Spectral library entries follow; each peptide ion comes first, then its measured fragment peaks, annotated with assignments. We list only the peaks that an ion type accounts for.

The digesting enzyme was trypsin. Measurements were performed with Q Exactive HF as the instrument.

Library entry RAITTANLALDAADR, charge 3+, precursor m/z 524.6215
```text
mz:175.1177 ab:47 "y1"
mz:421.2431 ab:8 "b8++"
mz:432.2173 ab:43 "y4"
mz:543.3218 ab:4 "b5"
mz:547.2436 ab:52 "y5"
mz:614.3586 ab:14 "b6"
mz:660.3253 ab:60 "y6"
mz:728.3998 ab:100 "b7"
mz:731.3644 ab:40 "y7"
mz:841.4799 ab:8 "b8"
mz:912.5231 ab:12 "b9"
```
Conf.: confident

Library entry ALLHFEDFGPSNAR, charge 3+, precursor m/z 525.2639
```text
mz:155.0802 ab:3 "internal GP"
mz:157.1324 ab:25 "a2"
mz:175.1176 ab:26 "y1"
mz:185.1268 ab:7 "b2"
mz:251.1481 ab:11 "internal LH"
mz:272.6435 ab:79 "y5++"
mz:301.1553 ab:7 "y6++"
mz:360.1970 ab:12 "y3"
mz:435.2688 ab:3 "b4"
mz:447.2278 ab:76 "y4"
mz:529.2014 ab:8 "internal HFED"
mz:544.2806 ab:100 "y5"
mz:601.3007 ab:60 "y6"
mz:826.4025 ab:45 "b7"
```
Conf.: confident

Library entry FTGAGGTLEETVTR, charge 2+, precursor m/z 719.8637
```text
mz:173.1269 ab:4 "internal TV-CO"
mz:175.1176 ab:31 "y1"
mz:201.1224 ab:10 "internal TV"
mz:215.1375 ab:9 "internal TL"
mz:221.1266 ab:53 "a2"
mz:231.1109 ab:9 "b2-H2O"
mz:249.1218 ab:26 "b2"
mz:288.1321 ab:57 "b3-H2O"
mz:306.1429 ab:19 "b3"
mz:476.2799 ab:20 "y4"
mz:586.7965 ab:4 "y12-H2O++"
mz:605.3212 ab:27 "y5"
mz:734.3622 ab:59 "y6"
mz:847.4459 ab:57 "y7"
mz:948.4935 ab:28 "y8"
mz:1005.5164 ab:43 "y9"
mz:1062.5345 ab:99 "y10"
mz:1133.5721 ab:23 "y11"
mz:1190.5952 ab:100 "y12"
```
Conf.: confident